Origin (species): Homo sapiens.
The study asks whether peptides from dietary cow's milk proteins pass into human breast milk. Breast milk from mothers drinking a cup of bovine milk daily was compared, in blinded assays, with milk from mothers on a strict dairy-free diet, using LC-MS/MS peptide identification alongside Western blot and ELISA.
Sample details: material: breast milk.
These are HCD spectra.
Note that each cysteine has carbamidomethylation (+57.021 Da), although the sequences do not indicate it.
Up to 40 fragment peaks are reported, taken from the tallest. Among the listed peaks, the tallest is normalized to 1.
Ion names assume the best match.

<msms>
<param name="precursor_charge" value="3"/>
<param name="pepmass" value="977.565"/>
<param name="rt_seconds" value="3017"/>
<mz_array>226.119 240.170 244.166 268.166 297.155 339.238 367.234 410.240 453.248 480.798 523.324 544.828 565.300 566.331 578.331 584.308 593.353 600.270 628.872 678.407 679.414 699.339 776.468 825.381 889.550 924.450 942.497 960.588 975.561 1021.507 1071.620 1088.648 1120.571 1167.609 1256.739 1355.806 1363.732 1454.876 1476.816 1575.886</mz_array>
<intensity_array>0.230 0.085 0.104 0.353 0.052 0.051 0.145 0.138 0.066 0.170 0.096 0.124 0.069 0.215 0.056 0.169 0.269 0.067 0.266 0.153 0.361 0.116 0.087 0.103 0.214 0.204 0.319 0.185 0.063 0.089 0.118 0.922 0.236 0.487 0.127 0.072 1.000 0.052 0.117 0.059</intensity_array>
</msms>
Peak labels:
mz,ion
244.17,y2
942.50,y8
1167.61,y10
584.31,y10(2+)
1363.73,y12
1476.82,y13
1575.89,y14
453.25,b4
566.33,b5
679.41,b6
776.47,b7
889.55,b8
960.59,b9
1088.65,b10
1256.74,b12
1355.81,b13
1454.88,b14
1071.62,b10-17
226.12,internal PQ
268.17,internal PAV
297.16,internal AQP
367.23,internal PAVV
410.24,internal PLAQ
565.30,internal PQPEI
578.33,internal PLAQPA
600.27,internal PEIME
699.34,internal PEIMEV
Proposed peptides:
- LPQNILPLAQPAVVLPVPQPEIMEVPK (moderate, 80%)
- PLQNILPLAQPAVVLPVPQPEIMEVPK (very low, 20%)
Two adjacent residues could be the other way round.
Neutral mass: 2929.673 Da